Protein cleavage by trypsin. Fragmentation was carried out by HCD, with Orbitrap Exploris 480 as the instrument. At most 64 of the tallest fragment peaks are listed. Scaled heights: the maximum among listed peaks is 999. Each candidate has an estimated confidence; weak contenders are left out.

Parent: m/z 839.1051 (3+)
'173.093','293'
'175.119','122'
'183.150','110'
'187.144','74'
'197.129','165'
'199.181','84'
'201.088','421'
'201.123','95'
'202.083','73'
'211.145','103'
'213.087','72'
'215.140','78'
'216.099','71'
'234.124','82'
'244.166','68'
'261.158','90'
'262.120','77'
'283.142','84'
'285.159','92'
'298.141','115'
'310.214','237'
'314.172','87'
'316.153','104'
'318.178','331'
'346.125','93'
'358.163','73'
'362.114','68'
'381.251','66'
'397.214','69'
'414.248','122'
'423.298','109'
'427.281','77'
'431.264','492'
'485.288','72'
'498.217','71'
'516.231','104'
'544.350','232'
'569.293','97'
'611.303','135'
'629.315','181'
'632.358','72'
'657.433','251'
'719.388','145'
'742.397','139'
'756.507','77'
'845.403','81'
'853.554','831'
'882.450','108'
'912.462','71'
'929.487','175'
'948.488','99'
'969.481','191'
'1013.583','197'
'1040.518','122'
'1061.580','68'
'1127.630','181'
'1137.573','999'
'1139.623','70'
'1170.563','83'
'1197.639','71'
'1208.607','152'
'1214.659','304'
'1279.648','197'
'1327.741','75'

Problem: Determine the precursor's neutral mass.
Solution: Taking the proton mass 1.00728 off the m/z and then multiplying by 3 gives 2514.293 Da.

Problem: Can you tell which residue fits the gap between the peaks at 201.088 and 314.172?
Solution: The gap comes to 113.084. The residue that fits is leucine or isoleucine (L/I), residue mass 113.084.

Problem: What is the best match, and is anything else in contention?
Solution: AELDSLLTDETLSNC(+57.02)PVLILGNK
Confidence: 99%
Close rivals: n/a

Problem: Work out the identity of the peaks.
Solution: 173.093 = a2; 187.144 = internal-LT-28; 197.129 = internal-PV; 201.088 = b2; 201.123 = internal-SL; 202.083 = internal-SN; 215.140 = internal-LT; 261.158 = y2; 285.159 = internal-LGN; 298.141 = internal-LDS-18; 310.214 = internal-PVL; 314.172 = b3; 316.153 = internal-LDS; 318.178 = y3; 346.125 = internal-TDE; 358.163 = internal-ELD; 362.114 = internal-SNC(+57.02); 423.298 = internal-PVLI; 427.281 = y8^2; 431.264 = y4; 498.217 = b5-18; 516.231 = b5; 544.350 = y5; 611.303 = b6-18; 629.315 = b6; 657.433 = y6; 742.397 = b7; 756.507 = y7; 853.554 = y8; 1013.583 = y9; 1127.630 = y10; 1170.563 = b11-18; 1197.639 = y11-17; 1214.659 = y11; 1327.741 = y12
Probable second peptide in the scan: NFNGLVAAAAPLVAAPASYSFAPAAR, 3+, precursor 839.78. Ions: 175.119 = y1; 262.120 = b2; 414.248 = y4; 485.288 = y5; 632.358 = y6; 719.388 = y7; 882.450 = y8; 929.487 = b10; 969.481 = y9; 1040.518 = y10; 1137.573 = y11; 1139.623 = b12; 1208.607 = y12; 1279.648 = y13